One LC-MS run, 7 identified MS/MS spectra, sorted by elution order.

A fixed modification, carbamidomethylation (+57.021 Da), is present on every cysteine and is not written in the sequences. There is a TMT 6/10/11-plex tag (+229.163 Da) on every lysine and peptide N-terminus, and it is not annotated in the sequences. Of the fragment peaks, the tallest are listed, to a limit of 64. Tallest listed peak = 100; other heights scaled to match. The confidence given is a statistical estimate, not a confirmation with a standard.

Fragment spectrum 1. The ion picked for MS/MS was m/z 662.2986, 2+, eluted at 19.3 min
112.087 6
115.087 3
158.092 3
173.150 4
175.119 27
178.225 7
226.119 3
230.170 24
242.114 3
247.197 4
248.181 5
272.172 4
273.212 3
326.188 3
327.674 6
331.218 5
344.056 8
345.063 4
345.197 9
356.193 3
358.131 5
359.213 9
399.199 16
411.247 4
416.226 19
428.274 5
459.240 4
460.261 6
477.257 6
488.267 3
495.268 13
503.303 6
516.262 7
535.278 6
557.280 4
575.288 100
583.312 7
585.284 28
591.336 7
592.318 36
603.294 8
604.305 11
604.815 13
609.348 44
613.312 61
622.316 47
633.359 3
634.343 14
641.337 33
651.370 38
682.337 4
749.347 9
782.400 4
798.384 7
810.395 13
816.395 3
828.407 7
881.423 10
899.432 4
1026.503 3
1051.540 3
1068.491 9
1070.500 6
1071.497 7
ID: DNGS(+79.97)PQPGSR (99%)
Modifications: phosphorylation on S4; Elemental formula: C47[13C]4H84N16[15N]O22P; Calculated monoisotopic mass: 1322.5819 Da; Error: +0.6 ppm; Intensity explained: 34%
Assignments:
* 613.312 = parent-H3PO4++
* 641.337 = y6+
* 585.284 = b4-H3PO4+
* 175.119 = y1+
* 230.170 = tag ion
* 416.226 = y4+
* 399.199 = y4-NH3+
* 810.395 = b6-H3PO4+
* 881.423 = y9-H3PO4+
* 345.197 = b1+
* 516.262 = b3+
* 112.087 = imm R-NH3
* 459.240 = b2+
* 682.337 = b5-H3PO4+
* 158.092 = y1-NH3+
* 242.114 = internal-PGS
* 488.267 = a3+

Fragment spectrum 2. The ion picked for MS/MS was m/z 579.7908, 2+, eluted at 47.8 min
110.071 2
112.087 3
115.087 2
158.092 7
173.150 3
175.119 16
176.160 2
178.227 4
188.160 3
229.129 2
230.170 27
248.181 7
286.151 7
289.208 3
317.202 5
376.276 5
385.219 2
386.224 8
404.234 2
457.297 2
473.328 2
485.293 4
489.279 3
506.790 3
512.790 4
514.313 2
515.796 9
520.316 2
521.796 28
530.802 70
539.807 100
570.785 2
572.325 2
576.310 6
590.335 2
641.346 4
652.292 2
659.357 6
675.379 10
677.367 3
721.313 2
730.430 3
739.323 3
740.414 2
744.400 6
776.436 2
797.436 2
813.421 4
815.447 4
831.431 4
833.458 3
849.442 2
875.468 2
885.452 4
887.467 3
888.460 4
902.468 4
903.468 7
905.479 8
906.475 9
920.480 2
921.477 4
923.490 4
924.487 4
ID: SS(+79.97)VSSVGAR (98%)
Modifications: phosphorylation on S2; Elemental formula: C41[13C]4H81N13[15N]O19P; Calculated monoisotopic mass: 1157.5645 Da; Error: +2.2 ppm; Intensity explained: 42%
Assignments:
* 530.802 = parent-H3PO4++
* 230.170 = tag ion
* 175.119 = y1+
* 675.379 = y7+
* 386.224 = b2-H3PO4+
* 158.092 = y1-NH3+
* 286.151 = y3-NH3+
* 744.400 = y8-H3PO4+
* 659.357 = b5-H3PO4+
* 576.310 = y6+
* 317.202 = b1+
* 485.293 = b3-H3PO4+
* 815.447 = b7-H3PO4+
* 739.323 = b5-H2O+
* 289.208 = a1+
* 112.087 = imm R-NH3
* 489.279 = y5+
* 652.292 = b4-H2O+
* 229.129 = y2-NH3+
* 572.325 = b4-H3PO4+
* 385.219 = y4-NH3+
* 570.785 = parent-H2O++

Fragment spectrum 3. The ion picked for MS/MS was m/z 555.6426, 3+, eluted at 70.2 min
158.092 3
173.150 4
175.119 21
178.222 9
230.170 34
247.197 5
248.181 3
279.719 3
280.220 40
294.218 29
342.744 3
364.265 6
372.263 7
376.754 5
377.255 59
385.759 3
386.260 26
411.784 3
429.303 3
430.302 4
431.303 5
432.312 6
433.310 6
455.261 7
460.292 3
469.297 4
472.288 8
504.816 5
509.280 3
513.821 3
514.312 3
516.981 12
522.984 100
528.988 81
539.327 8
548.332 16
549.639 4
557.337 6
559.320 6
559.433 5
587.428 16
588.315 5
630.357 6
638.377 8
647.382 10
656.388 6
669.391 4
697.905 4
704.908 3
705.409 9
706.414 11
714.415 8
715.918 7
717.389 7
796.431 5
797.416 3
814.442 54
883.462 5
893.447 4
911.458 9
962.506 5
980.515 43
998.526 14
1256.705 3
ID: KPS(+79.97)PSASPTVR (99%)
Modifications: phosphorylation on S3; Elemental formula: C64[13C]8H124N17[15N]2O23P; Calculated monoisotopic mass: 1663.9064 Da; Error: -0.3 ppm; Intensity explained: 57%
Assignments:
* 522.984 = parent-H3PO4+++
* 377.255 = b3-H3PO4++
* 814.442 = y8+
* 980.515 = y10-H3PO4+
* 230.170 = tag ion
* 294.218 = b1++
* 175.119 = y1+
* 548.332 = b7-H3PO4++
* 587.428 = b1+
* 647.382 = b9-H3PO4++
* 472.288 = y4+
* 455.261 = y4-NH3+
* 717.389 = y7+
* 630.357 = y6+
* 559.320 = y5+
* 588.315 = b7-H2O++
* 796.431 = y8-H2O+
* 504.816 = b6-H3PO4++
* 883.462 = y9-H3PO4+
* 559.433 = a1+
* 469.297 = b5-H3PO4++
* 549.639 = parent-H2O+++
* 158.092 = y1-NH3+
* 797.416 = y8-NH3+
* 342.744 = b2++
* 509.280 = b5-H2O++

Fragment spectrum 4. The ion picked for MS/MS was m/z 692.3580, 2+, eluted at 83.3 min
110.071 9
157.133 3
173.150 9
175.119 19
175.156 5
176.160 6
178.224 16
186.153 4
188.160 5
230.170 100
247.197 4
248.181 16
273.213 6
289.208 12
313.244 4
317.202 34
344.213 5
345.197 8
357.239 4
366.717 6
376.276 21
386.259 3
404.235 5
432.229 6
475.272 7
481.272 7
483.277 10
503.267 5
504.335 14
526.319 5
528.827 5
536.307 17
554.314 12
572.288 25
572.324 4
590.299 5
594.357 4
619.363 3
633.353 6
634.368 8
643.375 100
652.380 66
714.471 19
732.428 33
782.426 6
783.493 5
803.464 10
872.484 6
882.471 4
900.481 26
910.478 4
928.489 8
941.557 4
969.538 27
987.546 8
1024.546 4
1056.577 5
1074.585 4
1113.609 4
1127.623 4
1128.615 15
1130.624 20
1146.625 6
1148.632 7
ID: SPS(+79.97)APVCK (95%)
Modifications: phosphorylation on S3; Elemental formula: C51[13C]8H101N12[15N]2O19PS; Calculated monoisotopic mass: 1382.7035 Da; Error: -1.5 ppm; Intensity explained: 46%
Assignments:
* 230.170 = tag ion
* 643.375 = parent-H3PO4++
* 317.202 = b1+
* 732.428 = y4+
* 969.538 = y7-H3PO4+
* 376.276 = y1+
* 536.307 = y2+
* 289.208 = a1+
* 554.314 = b4-H3PO4+
* 803.464 = y5+
* 483.277 = b3-H3PO4+
* 872.484 = y6-H3PO4+
* 366.717 = y4++
* 386.259 = a2+

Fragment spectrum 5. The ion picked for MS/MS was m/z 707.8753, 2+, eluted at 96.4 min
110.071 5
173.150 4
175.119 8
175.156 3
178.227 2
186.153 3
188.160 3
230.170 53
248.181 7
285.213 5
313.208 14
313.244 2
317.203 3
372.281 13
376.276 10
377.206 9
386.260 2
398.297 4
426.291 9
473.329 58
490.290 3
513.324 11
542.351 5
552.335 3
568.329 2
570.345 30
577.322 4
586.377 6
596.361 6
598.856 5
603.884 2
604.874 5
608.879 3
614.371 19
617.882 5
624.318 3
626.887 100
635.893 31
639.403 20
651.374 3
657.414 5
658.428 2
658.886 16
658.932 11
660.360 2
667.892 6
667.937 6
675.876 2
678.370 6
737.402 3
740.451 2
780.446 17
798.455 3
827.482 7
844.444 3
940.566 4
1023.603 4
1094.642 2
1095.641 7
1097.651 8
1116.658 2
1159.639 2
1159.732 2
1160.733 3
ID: M(+15.99)ISTPS(+79.97)PK (95%); M(+15.99)IST(+79.97)PSPK (5%)
The doubt is over which residue is modified.
Modifications: oxidation on M1 and phosphorylation on S6; Elemental formula: C53[13C]8H106N11[15N]2O20PS; Calculated monoisotopic mass: 1413.7344 Da; Error: +1.1 ppm; Intensity explained: 40%
Assignments (top candidate):
* 473.329 = y2+
* 230.170 = tag ion
* 639.403 = y4-H3PO4+
* 614.371 = b4-CH4SO+
* 658.886 = parent-H3PO4++
* 513.324 = b3-CH4SO+
* 376.276 = y1+
* 426.291 = b2-CH4SO+
* 377.206 = b1+
* 827.482 = y6-H3PO4+
* 678.370 = b4+
* 542.351 = y3-H3PO4+
* 940.566 = y7-H3PO4+
* 577.322 = b3+
* 844.444 = b6-H3PO4+
* 490.290 = b2+
* 660.360 = b4-H2O+
* 740.451 = y5-H3PO4+
* 675.876 = parent-CH4SO++

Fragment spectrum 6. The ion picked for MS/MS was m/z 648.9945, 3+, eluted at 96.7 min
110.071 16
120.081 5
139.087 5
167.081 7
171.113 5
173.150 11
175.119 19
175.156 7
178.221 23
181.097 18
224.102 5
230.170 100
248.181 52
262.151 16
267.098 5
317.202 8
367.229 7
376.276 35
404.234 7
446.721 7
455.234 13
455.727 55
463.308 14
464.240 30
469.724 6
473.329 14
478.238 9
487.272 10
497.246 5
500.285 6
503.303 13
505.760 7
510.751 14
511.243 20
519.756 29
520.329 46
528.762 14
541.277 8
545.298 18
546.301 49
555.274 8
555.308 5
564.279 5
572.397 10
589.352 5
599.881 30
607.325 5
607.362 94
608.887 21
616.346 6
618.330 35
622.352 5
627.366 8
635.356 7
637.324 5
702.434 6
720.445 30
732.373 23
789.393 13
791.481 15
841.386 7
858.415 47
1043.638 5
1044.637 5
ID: SSVDNGS(+79.97)PTALSGSK (98%)
Modifications: phosphorylation on S7; Elemental formula: C72[13C]8H136N19[15N]2O32P; Calculated monoisotopic mass: 1943.9607 Da; Error: +0.5 ppm; Intensity explained: 43%
Assignments:
* 230.170 = tag ion
* 607.362 = y4+
* 858.415 = b7-H3PO4+
* 520.329 = y3+
* 376.276 = y1+
* 618.330 = b4+
* 720.445 = y5+
* 732.373 = b5+
* 791.481 = y6+
* 463.308 = y2+
* 789.393 = b6+
* 503.303 = b3+
* 317.202 = b1+
* 404.234 = b2+
* 702.434 = y5-H2O+
* 589.352 = y4-H2O+

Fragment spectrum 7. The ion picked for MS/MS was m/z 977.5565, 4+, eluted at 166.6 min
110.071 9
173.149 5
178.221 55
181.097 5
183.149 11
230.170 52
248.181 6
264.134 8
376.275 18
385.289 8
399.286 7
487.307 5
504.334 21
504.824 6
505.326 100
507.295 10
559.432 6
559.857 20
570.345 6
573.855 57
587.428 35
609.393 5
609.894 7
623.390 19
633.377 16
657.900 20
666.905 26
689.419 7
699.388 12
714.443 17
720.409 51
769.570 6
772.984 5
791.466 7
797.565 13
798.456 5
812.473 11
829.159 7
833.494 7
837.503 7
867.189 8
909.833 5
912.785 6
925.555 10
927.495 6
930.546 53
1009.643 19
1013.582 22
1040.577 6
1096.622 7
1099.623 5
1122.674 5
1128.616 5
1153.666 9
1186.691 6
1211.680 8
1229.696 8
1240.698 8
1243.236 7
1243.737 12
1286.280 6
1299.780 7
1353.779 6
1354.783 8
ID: KPLPDHVSIVEPKDEILPTT(+79.97)PISEQK (98%)
Modifications: phosphorylation on T20; Elemental formula: C163[13C]16H297N36[15N]4O53P; Calculated monoisotopic mass: 3906.1930 Da; Error: +1.0 ppm; Intensity explained: 74%
Assignments:
* 505.326 = b5++
* 573.855 = b6++
* 930.546 = y6+
* 230.170 = tag ion
* 720.409 = y4+
* 587.428 = b1+
* 666.905 = b8++
* 1013.582 = y7-H3PO4+
* 504.334 = y2+
* 657.900 = b8-H2O++
* 623.390 = b7++
* 1009.643 = b5+
* 376.275 = y1+
* 714.443 = b9-H2O++
* 633.377 = y3+
* 797.565 = b3+
* 1243.737 = b16++ iso1
* 699.388 = internal-EPKD
* 812.473 = internal-PKDEI
* 925.555 = internal-PKDEIL
* 507.295 = y7-H3PO4++
* 110.071 = imm H
* 1211.680 = y9-H3PO4+
* 791.466 = b15+++
* 1299.780 = b17++
* 833.494 = y5+
* 399.286 = b3++
* 837.503 = b11++
* 829.159 = b16+++
* 1243.236 = b16++
* 1186.691 = b15++
* 559.432 = a1+
* 769.570 = a3+
* 570.345 = internal-PKD
* 772.984 = b10++
* 487.307 = y2-NH3+

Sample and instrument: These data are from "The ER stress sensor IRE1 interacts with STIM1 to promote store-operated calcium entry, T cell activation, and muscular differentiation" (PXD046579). The biological source of the sample is Mus musculus. Phosphoproteomic comparison of IRE1 knockout mouse embryonic fibroblasts with knockout cells re-expressing HA-tagged IRE1, grown in 25 mM glucose medium. Biological replicates of both genotypes were TMT-labelled, pooled and analysed in a single multiplexed run after phosphopeptide enrichment. The sample: strain: mouse embryonic fibroblasts; material: cells; medium: 25 mM glucose medium; extract: Fe-NTA phosphopeptide enrichment; mixed genotypes: IRE1 knockout and IRE1 knockout with IRE1-HA re-expression. Digestion enzyme: trypsin. MS/MS on Orbitrap Fusion Lumos, fragmentation by HCD.